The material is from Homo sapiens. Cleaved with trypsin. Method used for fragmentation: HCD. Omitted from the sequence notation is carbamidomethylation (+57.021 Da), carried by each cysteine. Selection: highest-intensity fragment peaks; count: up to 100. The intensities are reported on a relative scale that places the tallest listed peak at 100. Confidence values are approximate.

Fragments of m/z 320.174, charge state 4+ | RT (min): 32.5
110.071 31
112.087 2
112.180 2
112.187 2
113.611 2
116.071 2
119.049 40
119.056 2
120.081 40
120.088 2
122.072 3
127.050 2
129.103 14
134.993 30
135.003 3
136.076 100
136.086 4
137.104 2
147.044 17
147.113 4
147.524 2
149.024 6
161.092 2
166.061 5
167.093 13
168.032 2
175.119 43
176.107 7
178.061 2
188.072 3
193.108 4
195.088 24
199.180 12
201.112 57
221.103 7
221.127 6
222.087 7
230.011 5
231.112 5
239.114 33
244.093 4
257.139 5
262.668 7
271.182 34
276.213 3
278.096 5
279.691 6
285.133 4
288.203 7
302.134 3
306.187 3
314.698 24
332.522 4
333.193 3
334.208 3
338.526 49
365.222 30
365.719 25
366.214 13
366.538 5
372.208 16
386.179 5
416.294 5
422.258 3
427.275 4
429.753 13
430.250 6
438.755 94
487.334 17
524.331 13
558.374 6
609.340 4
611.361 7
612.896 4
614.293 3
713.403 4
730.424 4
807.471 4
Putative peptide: YTHFTSPIRR
Posterior probability: 0.99
Not ruled out: none close
PTMs: none
Chemical formula: C58H88N18O15
Order not fixed by the main ion series: P7-R9
Labelled peaks:
imm. H	110.071
imm. R-NH3	112.087
imm. F	120.081
imm. Y	136.076
y(1)+	175.119
int. TH-H2O	221.103
int. TH	239.114
int. HF-CO	257.139
y(4)-NH3++	262.668
y(4)++	271.182
int. HF	285.133
y(5)-NH3++	306.187
y(5)++	314.698
y(8)+++	338.526
y(6)++	365.222
y(9)+++	372.208
int. THF	386.179
y(3)-NH3+	427.275
y(7)-H2O++	429.753
y(7)++	438.755
y(4)-NH3+	524.331
y(5)-NH3+	611.361